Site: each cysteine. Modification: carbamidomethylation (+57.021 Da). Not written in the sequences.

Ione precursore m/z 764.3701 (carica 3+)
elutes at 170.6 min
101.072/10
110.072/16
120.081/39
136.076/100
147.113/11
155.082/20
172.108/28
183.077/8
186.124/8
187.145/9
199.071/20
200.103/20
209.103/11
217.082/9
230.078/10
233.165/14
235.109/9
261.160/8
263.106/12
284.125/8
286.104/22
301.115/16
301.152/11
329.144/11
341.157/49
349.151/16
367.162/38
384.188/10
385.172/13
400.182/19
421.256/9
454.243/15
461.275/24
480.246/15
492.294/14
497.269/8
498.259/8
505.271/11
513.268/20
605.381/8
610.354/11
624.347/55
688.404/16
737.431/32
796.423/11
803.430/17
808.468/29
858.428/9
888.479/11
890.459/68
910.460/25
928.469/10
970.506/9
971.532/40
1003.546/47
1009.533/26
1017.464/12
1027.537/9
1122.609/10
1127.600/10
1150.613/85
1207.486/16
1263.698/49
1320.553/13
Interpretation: DTSPGSAYQEGGGLYALGLIHAN [good]
Modified residues: none | Chemical formula: C100H151N27O35 | Theoretical neutral mass: 2290.0866 Da | Backbone bonds with an ion: 8 of 22 | Cleavage: one end was not made by the enzyme
Peak assignments:
| m/z | ion |
|---|---|
| 136.076 | Y immonium |
| 624.347 | y6 |
| 341.157 | y3 |
| 971.532 | y9 |
| 737.431 | y7 |
| 808.468 | y8 |
| 461.275 | int LYAL |
| 286.104 | b3-H2O |
| 199.071 | b2-H2O |
| 301.115 | int EGGG |
| 110.072 | H immonium |
| 1207.486 | b13 |
| 454.243 | y4 |
| 329.144 | int SPGS |
| 101.072 | Q immonium |
| 217.082 | b2 |
| 421.256 | int GLIH |

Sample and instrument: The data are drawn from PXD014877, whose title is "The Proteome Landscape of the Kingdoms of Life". Conditions of this sample: organism: Gallus gallus; fraction: high-pH fraction 7. Peptides were generated by digestion with trypsin. The spectra come from Q Exactive, and fragmentation was by HCD.